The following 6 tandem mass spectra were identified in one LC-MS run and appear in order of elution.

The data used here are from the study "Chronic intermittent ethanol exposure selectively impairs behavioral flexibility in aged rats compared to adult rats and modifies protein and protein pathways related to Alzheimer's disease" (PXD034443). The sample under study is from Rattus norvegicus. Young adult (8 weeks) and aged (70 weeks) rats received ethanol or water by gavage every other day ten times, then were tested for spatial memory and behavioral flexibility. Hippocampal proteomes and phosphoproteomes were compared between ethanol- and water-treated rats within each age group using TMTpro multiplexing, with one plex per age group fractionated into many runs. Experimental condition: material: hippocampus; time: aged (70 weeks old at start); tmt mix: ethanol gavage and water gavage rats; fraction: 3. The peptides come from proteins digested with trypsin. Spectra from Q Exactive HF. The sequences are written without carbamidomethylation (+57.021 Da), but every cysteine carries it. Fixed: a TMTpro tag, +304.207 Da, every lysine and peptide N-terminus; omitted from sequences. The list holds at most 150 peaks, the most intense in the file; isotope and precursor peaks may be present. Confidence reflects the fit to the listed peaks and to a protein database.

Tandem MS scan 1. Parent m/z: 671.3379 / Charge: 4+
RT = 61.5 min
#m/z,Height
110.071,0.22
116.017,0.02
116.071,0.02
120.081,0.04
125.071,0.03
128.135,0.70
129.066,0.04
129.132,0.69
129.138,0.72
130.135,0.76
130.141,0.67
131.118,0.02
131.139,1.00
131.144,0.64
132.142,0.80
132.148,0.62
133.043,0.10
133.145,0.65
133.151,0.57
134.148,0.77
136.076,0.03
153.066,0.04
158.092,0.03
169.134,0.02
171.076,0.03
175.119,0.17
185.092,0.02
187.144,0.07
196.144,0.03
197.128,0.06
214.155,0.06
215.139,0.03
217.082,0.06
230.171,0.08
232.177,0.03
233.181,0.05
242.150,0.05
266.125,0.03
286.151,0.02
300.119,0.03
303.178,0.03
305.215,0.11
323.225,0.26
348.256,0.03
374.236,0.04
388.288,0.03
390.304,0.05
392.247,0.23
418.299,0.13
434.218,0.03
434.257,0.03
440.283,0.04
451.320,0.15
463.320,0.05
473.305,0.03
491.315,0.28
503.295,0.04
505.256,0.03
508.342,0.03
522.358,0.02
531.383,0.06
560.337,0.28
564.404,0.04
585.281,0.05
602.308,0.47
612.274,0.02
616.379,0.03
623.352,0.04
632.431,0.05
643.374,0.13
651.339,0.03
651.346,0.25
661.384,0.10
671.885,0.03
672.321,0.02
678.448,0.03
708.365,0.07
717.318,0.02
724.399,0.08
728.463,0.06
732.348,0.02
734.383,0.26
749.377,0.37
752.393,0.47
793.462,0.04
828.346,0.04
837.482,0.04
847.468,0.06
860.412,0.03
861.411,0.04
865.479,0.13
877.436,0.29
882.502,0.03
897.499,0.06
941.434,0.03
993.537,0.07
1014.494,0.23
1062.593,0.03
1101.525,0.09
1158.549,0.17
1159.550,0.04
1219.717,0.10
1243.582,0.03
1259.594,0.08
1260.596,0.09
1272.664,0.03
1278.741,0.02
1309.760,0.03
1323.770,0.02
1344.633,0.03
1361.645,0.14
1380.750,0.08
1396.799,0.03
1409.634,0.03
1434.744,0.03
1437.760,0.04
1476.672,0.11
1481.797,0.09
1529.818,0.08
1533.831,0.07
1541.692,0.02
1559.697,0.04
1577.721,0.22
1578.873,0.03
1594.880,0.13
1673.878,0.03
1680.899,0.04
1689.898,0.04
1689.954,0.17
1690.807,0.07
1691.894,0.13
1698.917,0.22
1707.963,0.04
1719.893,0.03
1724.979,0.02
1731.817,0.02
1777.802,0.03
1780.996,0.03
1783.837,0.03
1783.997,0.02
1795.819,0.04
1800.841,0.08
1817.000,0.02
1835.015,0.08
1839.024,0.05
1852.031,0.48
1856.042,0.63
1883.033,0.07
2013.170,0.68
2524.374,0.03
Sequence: SVCTLQITDTTGSHQFPAMQR (prob. 99%)
Assignments:
H immonium: 110.071
F immonium: 120.081
reporter ion: 128.135
reporter ion: 129.132
reporter ion: 129.138
reporter ion: 130.135
reporter ion: 130.141
reporter ion: 131.139
reporter ion: 131.144
reporter ion: 132.142
reporter ion: 132.148
C(cam) immonium: 133.043
reporter ion: 133.145
reporter ion: 133.151
reporter ion: 134.148
y1-NH3: 158.092
y1: 175.119
y2-NH3: 286.151
y2: 303.178
whole tag: 305.215
b1: 392.247
y3: 434.218
a2: 463.320
b2-H2O: 473.305
b2: 491.315
y4: 505.256
y5-NH3: 585.281
y5: 602.308
a3: 623.352
b3: 651.346
a4: 724.399
y6-NH3: 732.348
b4-H2O: 734.383
y6: 749.377
b4: 752.393
a5: 837.482
b5-H2O: 847.468
y7-NH3: 860.412
b5: 865.479
y7: 877.436
b6: 993.537
y8: 1014.494
y9: 1101.525
y10: 1158.549
y10 13C: 1159.550
y11: 1259.594
y11 13C: 1260.596
y14-NH3: 1559.697
y16-NH3: 1800.841

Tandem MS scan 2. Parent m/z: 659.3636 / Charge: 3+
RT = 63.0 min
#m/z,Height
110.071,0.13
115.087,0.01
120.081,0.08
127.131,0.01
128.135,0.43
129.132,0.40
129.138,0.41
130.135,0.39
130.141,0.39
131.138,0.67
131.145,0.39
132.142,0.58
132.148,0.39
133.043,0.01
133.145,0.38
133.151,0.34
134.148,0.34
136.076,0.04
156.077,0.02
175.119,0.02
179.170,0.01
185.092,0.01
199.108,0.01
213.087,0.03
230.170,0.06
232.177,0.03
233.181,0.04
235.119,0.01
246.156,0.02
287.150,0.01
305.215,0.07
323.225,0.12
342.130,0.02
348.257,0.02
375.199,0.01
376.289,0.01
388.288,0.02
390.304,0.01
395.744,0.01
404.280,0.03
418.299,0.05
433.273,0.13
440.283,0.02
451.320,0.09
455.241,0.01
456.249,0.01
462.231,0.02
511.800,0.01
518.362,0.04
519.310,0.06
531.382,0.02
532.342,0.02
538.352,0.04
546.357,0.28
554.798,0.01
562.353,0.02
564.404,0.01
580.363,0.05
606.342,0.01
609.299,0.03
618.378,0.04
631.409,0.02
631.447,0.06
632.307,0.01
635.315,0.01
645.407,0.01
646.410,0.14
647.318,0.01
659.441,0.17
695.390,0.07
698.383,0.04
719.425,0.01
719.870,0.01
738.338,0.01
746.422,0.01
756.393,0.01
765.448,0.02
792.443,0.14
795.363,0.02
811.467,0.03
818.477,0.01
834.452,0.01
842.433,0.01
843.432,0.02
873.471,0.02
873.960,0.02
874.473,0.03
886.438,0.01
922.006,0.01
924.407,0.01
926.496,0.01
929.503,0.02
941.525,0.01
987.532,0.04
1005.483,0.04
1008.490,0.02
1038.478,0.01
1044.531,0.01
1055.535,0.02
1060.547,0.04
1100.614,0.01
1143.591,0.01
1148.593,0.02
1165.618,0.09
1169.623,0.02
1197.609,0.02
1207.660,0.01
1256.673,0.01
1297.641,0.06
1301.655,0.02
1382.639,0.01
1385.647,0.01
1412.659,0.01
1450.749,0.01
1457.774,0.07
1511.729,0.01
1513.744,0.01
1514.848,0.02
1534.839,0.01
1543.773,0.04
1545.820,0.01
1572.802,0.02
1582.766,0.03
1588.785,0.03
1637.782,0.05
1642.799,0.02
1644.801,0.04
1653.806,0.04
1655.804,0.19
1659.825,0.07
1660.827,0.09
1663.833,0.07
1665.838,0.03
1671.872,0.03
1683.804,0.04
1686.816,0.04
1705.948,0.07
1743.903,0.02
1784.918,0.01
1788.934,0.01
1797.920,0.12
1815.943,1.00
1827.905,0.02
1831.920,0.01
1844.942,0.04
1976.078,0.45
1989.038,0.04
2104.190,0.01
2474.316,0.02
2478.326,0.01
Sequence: VDVFREDLCSK (prob. 90%)
Assignments:
F immonium: 120.081
reporter ion: 127.131
reporter ion: 128.135
reporter ion: 129.132
reporter ion: 129.138
reporter ion: 130.135
reporter ion: 130.141
reporter ion: 131.138
reporter ion: 131.145
reporter ion: 132.142
reporter ion: 132.148
C(cam) immonium: 133.043
reporter ion: 133.145
reporter ion: 133.151
reporter ion: 134.148
whole tag: 305.215
a1: 376.289
b1: 404.280
y1: 451.320
y5-NH3^2+: 455.241
b2: 519.310
y2: 538.352
b3: 618.378
y3: 698.383
b9^2+: 719.870
b4: 765.448
y4: 811.467
y5: 926.496
y6: 1055.535
b7-NH3: 1148.593
b7: 1165.618
y9: 1457.774
y10: 1572.802
p: 1976.078

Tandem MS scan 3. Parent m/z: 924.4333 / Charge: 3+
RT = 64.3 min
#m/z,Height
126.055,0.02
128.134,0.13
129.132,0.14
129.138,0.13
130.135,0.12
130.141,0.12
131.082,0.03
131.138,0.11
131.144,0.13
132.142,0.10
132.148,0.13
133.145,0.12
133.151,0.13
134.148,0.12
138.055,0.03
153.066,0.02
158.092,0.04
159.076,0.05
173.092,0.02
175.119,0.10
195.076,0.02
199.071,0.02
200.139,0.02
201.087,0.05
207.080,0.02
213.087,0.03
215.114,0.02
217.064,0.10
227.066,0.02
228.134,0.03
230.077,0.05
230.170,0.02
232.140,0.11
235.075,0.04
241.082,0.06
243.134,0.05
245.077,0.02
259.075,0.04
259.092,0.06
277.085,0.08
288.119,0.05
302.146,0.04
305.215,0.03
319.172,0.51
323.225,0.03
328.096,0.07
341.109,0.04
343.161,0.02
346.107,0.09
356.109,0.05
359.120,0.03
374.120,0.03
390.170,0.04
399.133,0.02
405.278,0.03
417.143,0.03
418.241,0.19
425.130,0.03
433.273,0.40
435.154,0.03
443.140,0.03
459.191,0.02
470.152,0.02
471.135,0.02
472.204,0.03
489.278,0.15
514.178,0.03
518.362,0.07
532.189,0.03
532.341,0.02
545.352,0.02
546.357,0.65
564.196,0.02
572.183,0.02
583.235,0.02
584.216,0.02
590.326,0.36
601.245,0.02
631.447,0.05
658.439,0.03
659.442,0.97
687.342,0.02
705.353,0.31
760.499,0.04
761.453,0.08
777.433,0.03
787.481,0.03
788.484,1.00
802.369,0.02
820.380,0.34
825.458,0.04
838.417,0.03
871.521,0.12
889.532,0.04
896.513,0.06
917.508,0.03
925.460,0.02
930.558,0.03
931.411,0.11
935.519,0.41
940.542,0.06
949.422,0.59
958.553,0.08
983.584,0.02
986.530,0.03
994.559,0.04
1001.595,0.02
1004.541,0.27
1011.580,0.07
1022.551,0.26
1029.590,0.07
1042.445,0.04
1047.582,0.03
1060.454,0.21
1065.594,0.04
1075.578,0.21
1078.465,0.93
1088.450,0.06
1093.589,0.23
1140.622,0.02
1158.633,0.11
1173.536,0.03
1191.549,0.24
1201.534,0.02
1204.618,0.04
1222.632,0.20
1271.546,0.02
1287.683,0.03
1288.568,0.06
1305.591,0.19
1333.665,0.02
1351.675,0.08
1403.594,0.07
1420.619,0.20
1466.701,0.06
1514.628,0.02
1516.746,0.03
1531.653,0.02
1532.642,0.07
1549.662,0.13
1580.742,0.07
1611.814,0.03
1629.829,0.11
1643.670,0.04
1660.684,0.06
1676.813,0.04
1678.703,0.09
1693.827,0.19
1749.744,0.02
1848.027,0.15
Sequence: QILEM[+15.9949]SAEEDNLEEDDTAVSGR (prob. 99%)
Assignments:
reporter ion: 128.134
reporter ion: 129.132
reporter ion: 129.138
reporter ion: 130.135
reporter ion: 130.141
internal SA-CO: 131.082
reporter ion: 131.138
reporter ion: 131.144
reporter ion: 132.142
reporter ion: 132.148
reporter ion: 133.145
reporter ion: 133.151
reporter ion: 134.148
y1-NH3: 158.092
internal SA: 159.076
internal TA: 173.092
y1: 175.119
internal NL-CO: 200.139
internal AE: 201.087
internal M[+15.9949]S-CO: 207.080
y2-NH3: 215.114
internal M[+15.9949]S-H2O: 217.064
internal ED-H2O: 227.066
internal NL: 228.134
internal DN: 230.077
y2: 232.140
internal M[+15.9949]S: 235.075
internal EE-H2O: 241.082
internal LE: 243.134
internal ED: 245.077
internal EM[+15.9949]-H2O: 259.075
internal EE: 259.092
internal EM[+15.9949]: 277.085
internal SAE: 288.119
y3-NH3: 302.146
whole tag: 305.215
y3: 319.172
internal EDN-H2O: 341.109
internal DNL: 343.161
internal EED-H2O: 356.109
internal EDN: 359.120
internal EED: 374.120
internal LEM[+15.9949]: 390.170
a1: 405.278
y4: 418.241
b1: 433.273
internal EM[+15.9949]SA: 435.154
internal EDNL: 472.204
y5: 489.278
a2: 518.362
b2: 546.357
y6: 590.326
a3: 631.447
b3: 659.442
y7-H2O: 687.342
y7: 705.353
b4: 788.484
y8-H2O: 802.369
y8: 820.380
b5-CH4SO: 871.521
b5-H2O: 917.508
y9-H2O: 931.411
b5: 935.519
y9: 949.422
b6-CH4SO: 958.553
a6: 994.559
b6-H2O: 1004.541
b6: 1022.551
b7-CH4SO: 1029.590
y10-H2O: 1060.454
a7: 1065.594
b7-H2O: 1075.578
y10: 1078.465
b7: 1093.589
b8-CH4SO: 1158.633
y11-H2O: 1173.536
y11: 1191.549
b8-H2O: 1204.618
b8: 1222.632
b9-CH4SO: 1287.683
y12-NH3: 1288.568
y12: 1305.591
b9-H2O: 1333.665
b9: 1351.675
y13-NH3: 1403.594
y13: 1420.619
b10: 1466.701
b11-CH4SO: 1516.746
y14-H2O: 1531.653
y14-NH3: 1532.642
y14: 1549.662
b11: 1580.742
b12-CH4SO: 1629.829
y15-H2O: 1660.684
b12-NH3: 1676.813
y15: 1678.703
b12: 1693.827
y16: 1749.744

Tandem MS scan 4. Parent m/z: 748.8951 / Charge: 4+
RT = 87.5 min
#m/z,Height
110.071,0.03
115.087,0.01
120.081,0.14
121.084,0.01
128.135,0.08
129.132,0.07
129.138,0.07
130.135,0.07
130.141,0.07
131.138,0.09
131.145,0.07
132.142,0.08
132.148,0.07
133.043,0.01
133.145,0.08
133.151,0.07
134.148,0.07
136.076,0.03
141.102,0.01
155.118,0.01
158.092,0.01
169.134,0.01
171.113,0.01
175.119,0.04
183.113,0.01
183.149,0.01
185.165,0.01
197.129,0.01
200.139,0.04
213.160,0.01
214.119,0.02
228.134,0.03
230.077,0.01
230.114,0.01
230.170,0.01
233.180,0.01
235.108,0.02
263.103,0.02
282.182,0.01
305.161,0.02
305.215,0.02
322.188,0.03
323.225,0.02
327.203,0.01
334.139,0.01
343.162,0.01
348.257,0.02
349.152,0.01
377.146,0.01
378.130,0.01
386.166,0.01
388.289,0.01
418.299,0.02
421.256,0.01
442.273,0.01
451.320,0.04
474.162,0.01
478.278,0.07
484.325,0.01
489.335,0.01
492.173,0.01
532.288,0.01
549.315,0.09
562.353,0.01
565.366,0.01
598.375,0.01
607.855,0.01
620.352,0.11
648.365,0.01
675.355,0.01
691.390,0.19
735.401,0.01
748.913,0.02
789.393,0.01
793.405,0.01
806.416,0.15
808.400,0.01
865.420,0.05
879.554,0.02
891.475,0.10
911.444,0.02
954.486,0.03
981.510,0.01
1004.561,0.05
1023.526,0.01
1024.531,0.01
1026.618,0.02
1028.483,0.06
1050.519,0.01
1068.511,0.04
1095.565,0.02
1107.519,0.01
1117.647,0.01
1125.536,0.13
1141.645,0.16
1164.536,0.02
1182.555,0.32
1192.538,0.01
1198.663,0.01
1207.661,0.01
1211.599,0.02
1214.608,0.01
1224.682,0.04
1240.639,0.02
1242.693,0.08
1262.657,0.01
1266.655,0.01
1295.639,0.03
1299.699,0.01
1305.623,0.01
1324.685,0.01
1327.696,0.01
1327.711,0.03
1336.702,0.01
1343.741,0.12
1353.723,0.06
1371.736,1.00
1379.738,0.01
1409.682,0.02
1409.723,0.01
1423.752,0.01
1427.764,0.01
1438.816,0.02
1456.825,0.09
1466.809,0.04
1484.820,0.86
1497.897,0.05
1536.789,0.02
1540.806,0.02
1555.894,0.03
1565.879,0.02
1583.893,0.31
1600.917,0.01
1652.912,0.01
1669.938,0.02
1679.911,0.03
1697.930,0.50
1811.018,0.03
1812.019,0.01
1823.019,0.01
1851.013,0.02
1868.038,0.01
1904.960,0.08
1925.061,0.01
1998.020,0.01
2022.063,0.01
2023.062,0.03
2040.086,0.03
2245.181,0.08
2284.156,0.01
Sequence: HRPLAFDTELVNIGGDFDAAAGVFR (prob. 99%)
Assignments:
H immonium: 110.071
F immonium: 120.081
F immonium 13C: 121.084
reporter ion: 128.135
reporter ion: 129.132
reporter ion: 129.138
reporter ion: 130.135
reporter ion: 130.141
reporter ion: 131.138
reporter ion: 131.145
reporter ion: 132.142
reporter ion: 132.148
reporter ion: 133.145
reporter ion: 133.151
reporter ion: 134.148
y1-NH3: 158.092
internal IG: 171.113
y1: 175.119
internal LV-CO: 185.165
internal NI-CO: 200.139
internal LV: 213.160
internal VN: 214.119
internal NI: 228.134
internal GGD: 230.077
internal FD-CO: 235.108
internal FD: 263.103
internal PLA: 282.182
y2-NH3: 305.161
whole tag: 305.215
y2: 322.188
internal LVN: 327.203
internal AFD: 334.139
internal IGGD: 343.162
internal GGDF: 377.146
internal DFD: 378.130
y3: 421.256
b1: 442.273
y4: 478.278
y5-NH3: 532.288
y5: 549.315
b2: 598.375
y6: 620.352
y7: 691.390
y8-NH3: 789.393
y8: 806.416
b5: 879.554
b6: 1026.618
y10: 1068.511
y11-H2O: 1107.519
y11: 1125.536
b7: 1141.645
y12-H2O: 1164.536
y12: 1182.555
b8-H2O: 1224.682
b8: 1242.693
y13: 1295.639
a9: 1343.741
b9-H2O: 1353.723
b9: 1371.736
y14: 1409.682
b24^2+: 1409.723
a10: 1456.825
b10-H2O: 1466.809
b10: 1484.820
a11: 1555.894
b11-H2O: 1565.879
b11: 1583.893
a12: 1669.938
b12-H2O: 1679.911
b12: 1697.930
b13: 1811.018
b13 13C: 1812.019
b14-NH3: 1851.013
b14: 1868.038
b15: 1925.061
b16-H2O: 2022.063
b16-NH3: 2023.062
b16: 2040.086
b18-H2O: 2284.156

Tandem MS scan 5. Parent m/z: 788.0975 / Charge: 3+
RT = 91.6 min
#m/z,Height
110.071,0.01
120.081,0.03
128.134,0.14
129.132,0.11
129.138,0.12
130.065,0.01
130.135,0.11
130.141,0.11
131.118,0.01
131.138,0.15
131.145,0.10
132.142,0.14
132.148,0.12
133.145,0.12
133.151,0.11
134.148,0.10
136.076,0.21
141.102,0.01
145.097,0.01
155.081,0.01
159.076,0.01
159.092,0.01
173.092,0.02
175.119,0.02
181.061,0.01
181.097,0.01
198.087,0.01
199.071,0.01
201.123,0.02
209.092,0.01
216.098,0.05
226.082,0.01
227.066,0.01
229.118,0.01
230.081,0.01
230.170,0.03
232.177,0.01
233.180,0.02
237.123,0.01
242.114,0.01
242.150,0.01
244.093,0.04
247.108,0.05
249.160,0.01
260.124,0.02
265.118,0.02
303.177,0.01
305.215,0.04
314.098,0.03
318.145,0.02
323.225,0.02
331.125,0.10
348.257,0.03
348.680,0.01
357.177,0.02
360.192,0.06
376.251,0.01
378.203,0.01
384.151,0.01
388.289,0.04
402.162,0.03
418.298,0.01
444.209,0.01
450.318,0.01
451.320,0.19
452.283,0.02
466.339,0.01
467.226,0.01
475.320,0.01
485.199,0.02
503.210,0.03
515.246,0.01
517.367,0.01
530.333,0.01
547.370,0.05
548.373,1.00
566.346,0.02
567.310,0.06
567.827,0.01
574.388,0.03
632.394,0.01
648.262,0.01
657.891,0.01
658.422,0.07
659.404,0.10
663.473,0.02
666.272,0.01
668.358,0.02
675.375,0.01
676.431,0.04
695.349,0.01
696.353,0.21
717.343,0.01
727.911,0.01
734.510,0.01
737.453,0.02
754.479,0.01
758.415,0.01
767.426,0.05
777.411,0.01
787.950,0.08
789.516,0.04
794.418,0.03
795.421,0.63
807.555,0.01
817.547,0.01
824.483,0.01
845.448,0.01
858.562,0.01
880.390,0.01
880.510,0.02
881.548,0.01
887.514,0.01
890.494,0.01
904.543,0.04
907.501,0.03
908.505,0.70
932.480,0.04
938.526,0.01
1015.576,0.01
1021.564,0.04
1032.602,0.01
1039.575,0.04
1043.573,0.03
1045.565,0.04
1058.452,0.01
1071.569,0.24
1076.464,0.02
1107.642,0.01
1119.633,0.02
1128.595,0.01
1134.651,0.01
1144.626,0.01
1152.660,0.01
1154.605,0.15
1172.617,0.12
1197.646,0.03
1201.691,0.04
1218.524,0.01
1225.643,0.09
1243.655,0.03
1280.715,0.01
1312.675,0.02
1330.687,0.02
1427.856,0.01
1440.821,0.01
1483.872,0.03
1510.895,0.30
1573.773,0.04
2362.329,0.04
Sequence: FDEVLYTASQDLQPK (prob. 99%)
Assignments:
F immonium: 120.081
reporter ion: 128.134
reporter ion: 129.132
reporter ion: 129.138
reporter ion: 130.135
reporter ion: 130.141
reporter ion: 131.138
reporter ion: 131.145
reporter ion: 132.142
reporter ion: 132.148
reporter ion: 133.145
reporter ion: 133.151
reporter ion: 134.148
Y immonium: 136.076
internal TA-CO: 145.097
internal TA-H2O: 155.081
internal AS: 159.076
internal TA: 173.092
internal SQ-H2O: 198.087
internal EV-CO: 201.123
internal SQ: 216.098
internal EV: 229.118
internal YT-CO: 237.123
internal TAS-H2O: 242.114
internal LQ: 242.150
internal QD: 244.093
internal YT-H2O: 247.108
internal TAS: 260.124
internal YT: 265.118
whole tag: 305.215
internal SQD: 331.125
internal QDL: 357.177
internal LYT-H2O: 360.192
internal LYT: 378.203
internal ASQD: 402.162
internal SQDL: 444.209
y1: 451.320
b1: 452.283
y2: 548.373
b2: 567.310
y3-H2O: 658.422
y3-NH3: 659.404
a3: 668.358
y3: 676.431
b3: 696.353
a4: 767.426
b4-H2O: 777.411
b4: 795.421
a5: 880.510
y5-NH3: 887.514
b5-H2O: 890.494
y5: 904.543
b5: 908.505
y6-NH3: 1015.576
y6: 1032.602
a6: 1043.573
b6: 1071.569
y7: 1119.633
a7: 1144.626
b7-H2O: 1154.605
b7: 1172.617
b8-H2O: 1225.643
b8: 1243.655
b9-H2O: 1312.675
b9: 1330.687
b11: 1573.773
Likely also present: AVVYSNTIQSIM[+15.9949]AIVK, 3+, precursor 787.79. Ions: b2 475.320, b3 574.388, y3 663.473, y4 734.510, b4 737.453, b5 824.483, y5 881.548, b6 938.526, b7 1039.575, b8 1152.660, b9 1280.715

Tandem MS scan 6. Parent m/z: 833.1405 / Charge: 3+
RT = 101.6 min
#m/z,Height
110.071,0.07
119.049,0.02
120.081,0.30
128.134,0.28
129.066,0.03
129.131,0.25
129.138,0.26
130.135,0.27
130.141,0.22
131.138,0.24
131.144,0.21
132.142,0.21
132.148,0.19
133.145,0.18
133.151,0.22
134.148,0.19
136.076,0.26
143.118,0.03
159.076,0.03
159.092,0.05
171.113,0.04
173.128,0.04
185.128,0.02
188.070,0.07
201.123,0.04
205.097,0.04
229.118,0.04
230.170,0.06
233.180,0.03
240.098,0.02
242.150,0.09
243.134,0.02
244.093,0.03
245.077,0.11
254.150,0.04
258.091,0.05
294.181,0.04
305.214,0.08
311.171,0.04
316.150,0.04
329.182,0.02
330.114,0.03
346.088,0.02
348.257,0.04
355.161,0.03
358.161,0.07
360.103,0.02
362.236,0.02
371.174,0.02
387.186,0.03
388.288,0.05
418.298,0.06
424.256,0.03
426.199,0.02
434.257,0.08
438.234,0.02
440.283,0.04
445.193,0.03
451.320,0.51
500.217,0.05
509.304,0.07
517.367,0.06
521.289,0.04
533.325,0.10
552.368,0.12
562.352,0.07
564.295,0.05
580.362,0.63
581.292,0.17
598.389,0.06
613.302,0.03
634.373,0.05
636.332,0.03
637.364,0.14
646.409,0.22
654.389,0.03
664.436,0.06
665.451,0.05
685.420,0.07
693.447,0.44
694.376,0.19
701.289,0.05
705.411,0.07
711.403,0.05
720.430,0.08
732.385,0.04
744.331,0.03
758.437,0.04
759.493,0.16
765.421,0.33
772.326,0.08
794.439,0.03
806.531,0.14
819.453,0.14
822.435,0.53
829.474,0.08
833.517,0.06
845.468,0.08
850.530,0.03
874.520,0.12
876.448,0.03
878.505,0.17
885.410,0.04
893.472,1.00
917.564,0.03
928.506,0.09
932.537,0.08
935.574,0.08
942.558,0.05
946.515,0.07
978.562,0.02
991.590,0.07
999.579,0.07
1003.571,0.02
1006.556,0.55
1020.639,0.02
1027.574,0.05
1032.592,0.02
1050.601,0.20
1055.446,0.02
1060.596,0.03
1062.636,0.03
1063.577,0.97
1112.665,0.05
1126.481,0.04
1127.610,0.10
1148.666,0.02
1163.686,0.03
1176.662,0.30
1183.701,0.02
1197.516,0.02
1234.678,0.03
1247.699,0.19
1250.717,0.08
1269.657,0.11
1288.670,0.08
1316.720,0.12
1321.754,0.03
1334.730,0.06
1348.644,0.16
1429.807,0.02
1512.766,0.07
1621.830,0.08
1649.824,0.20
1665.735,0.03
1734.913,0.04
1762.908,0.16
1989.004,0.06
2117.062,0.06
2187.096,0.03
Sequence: EM[+15.9949]LQALGLASIDELIEK (prob. 99%)
Assignments:
reporter ion: 128.134
reporter ion: 129.131
reporter ion: 129.138
reporter ion: 130.135
reporter ion: 130.141
reporter ion: 131.138
reporter ion: 131.144
reporter ion: 132.142
reporter ion: 132.148
reporter ion: 133.145
reporter ion: 133.151
reporter ion: 134.148
internal LG-CO: 143.118
internal AS: 159.076
internal LG: 171.113
internal SI-CO: 173.128
internal AL: 185.128
internal SI: 201.123
internal ID: 229.118
internal LQ: 242.150
internal EL: 243.134
internal DE: 245.077
whole tag: 305.214
internal SID: 316.150
internal GLAS: 329.182
internal IDE: 358.161
internal ASID: 387.186
b1: 434.257
internal SIDE: 445.193
y1: 451.320
y2-H2O: 562.352
y2: 580.362
b2: 581.292
y3: 693.447
b3: 694.376
b4-CH4SO: 758.437
a4: 794.439
y4: 806.531
b4: 822.435
b5-CH4SO: 829.474
b5-NH3: 876.448
b5: 893.472
y5-H2O: 917.564
y5: 935.574
b6-CH4SO: 942.558
a6: 978.562
b7-CH4SO: 999.579
b6: 1006.556
y16^2+: 1032.592
y6: 1050.601
b7: 1063.577
b8-CH4SO: 1112.665
a8: 1148.666
y7: 1163.686
b8: 1176.662
b9-CH4SO: 1183.701
b9: 1247.699
y8: 1250.717
b10-H2O: 1316.720
y9: 1321.754
b10: 1334.730
b11-H2O: 1429.807